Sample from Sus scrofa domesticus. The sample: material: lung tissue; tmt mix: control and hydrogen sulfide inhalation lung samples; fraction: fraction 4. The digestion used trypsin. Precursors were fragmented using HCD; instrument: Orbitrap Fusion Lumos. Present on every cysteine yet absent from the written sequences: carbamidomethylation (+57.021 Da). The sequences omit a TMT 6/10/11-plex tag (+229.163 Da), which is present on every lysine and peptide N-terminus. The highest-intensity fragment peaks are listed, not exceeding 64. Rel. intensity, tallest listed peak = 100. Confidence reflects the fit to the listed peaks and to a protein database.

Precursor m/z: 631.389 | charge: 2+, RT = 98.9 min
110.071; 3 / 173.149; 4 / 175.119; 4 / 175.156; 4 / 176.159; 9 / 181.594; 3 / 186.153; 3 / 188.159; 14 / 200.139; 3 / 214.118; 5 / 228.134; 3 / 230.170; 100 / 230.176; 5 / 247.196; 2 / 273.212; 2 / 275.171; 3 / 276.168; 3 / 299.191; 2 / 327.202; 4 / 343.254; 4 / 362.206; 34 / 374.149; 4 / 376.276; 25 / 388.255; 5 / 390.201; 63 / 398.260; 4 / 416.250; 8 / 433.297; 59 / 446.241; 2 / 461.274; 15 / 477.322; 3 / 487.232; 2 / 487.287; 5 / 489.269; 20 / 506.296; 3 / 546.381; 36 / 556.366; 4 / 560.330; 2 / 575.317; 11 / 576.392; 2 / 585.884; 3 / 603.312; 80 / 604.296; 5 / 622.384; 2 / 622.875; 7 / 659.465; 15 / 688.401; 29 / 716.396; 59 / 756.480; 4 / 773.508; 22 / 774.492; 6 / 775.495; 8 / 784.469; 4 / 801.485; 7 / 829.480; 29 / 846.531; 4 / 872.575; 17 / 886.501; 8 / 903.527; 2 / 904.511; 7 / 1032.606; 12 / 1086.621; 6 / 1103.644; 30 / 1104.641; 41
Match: CVNLIGK
Posterior probability: 0.99
Next best: none close
Cleavages seen: 6 of 6 | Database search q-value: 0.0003 | Order taken from the database: none
Peak assignments: 200.139 is internal NL-28, 214.118 is internal VN, 228.134 is internal NL, 230.170 is whole tag, 327.202 is internal VNL, 362.206 is a1, 376.276 is y1, 390.201 is b1, 433.297 is y2, 461.274 is a2, 489.269 is b2, 546.381 is y3, 575.317 is a3, 603.312 is b3, 622.384 is p-18(2+), 622.875 is p-17(2+), 659.465 is y4, 688.401 is a4, 716.396 is b4, 756.480 is y5-17, 773.508 is y5, 801.485 is a5, 829.480 is b5, 872.575 is y6, 886.501 is b6